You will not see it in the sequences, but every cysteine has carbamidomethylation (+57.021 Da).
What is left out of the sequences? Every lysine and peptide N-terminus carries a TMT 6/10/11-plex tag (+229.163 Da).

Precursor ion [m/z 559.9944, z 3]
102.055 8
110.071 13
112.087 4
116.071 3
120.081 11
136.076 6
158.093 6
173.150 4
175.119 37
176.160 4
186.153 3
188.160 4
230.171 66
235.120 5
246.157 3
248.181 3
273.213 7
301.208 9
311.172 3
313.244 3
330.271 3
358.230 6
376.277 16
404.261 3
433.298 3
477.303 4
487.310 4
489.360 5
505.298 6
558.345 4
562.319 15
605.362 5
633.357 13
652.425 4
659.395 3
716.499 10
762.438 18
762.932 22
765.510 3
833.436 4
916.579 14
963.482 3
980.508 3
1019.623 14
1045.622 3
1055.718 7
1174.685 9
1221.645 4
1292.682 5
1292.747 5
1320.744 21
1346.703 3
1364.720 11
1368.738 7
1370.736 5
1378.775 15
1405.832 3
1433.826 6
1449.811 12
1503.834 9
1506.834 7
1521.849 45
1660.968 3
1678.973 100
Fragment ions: 175.119: y1 +R; 246.157: y2 +A; 716.499: y4 +KL; 916.579: y6 +AE; 1045.622: y7 +E; 1320.744: y10 +FGA; 301.208: b1 +A; 358.230: b2 +G; 505.298: b3 +F; 562.319: b4 +G; 633.357: b5 +A; 833.436: b7 +EA; 158.093: y1-NH3; 273.213: a1; 477.303: a3; 605.362: a5; 558.345: AEK internal; 102.055: immonium E; 112.087: immonium R-NH3; 120.081: immonium F; 230.171: intact tag
Rank 1: AGFGAEAEKLAR (prob. 99%)
PTMs: only the fixed ones
Calculated monoisotopic mass: 1676.9615 Da
Backbone bonds with an ion: 10 of 11
From protein: Serine/threonine-protein kinase TAO2 (TAOK2, Q9UL54)
Residues: 533-544
Precursor neutral mass: 1676.961 Da
Order not shown by the fragments: K9-L10

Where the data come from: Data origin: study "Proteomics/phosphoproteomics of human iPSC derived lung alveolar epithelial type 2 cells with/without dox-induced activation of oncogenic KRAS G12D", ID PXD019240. Derived from Homo sapiens. Sample details: strain: iPSC line with NKX2-1 GFP and SFTPC tdTomato reporters; material: iPSC-derived alveolar epithelial type 2 cells; genotype: doxycycline-inducible KRAS G12D in AAVS1; extract: whole proteome; tmt mix: doxycycline vs vehicle. Proteolysis was carried out with trypsin. For these measurements the instrument was Q Exactive HF-X. Note that fragments of known charge are reported as if singly charged.